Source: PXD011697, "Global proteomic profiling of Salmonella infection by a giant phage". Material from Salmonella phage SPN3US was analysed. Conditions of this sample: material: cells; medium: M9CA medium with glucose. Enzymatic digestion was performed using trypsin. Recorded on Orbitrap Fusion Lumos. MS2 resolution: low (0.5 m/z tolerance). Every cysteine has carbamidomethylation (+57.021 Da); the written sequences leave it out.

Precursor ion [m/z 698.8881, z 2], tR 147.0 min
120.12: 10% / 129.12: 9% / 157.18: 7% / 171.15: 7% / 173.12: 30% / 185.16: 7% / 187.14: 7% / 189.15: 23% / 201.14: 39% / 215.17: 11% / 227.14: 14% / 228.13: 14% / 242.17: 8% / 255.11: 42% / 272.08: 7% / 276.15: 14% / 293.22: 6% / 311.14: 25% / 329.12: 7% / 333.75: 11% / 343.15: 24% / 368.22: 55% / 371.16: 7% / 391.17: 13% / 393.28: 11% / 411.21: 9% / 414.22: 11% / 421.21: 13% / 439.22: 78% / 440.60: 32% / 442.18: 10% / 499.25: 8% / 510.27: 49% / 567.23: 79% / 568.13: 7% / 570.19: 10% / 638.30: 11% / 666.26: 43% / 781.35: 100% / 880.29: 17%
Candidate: [+26.0157]-LDLAAGVDVQISLG (90%)
PTMs: an acetaldehyde adduct on the N-terminus | Intensity explained: 62% | Backbone bonds with an ion: 9 of 13 | Observed mass: 1395.762 Da | Residues the ladder does not order: L1-D2, V9-I11, L13-G14
What each peak is: 171.15 = y2-H2O, 189.15 = y2, 227.14 = a2, 255.11 = b2, 276.15 = y3, 368.22 = b3, 371.16 = y4-H2O, 411.21 = a4, 421.21 = b4-H2O, 439.22 = b4, 499.25 = y5-H2O, 510.27 = b5, 567.23 = b6, 568.13 = b6 isotope, 666.26 = b7, 781.35 = b8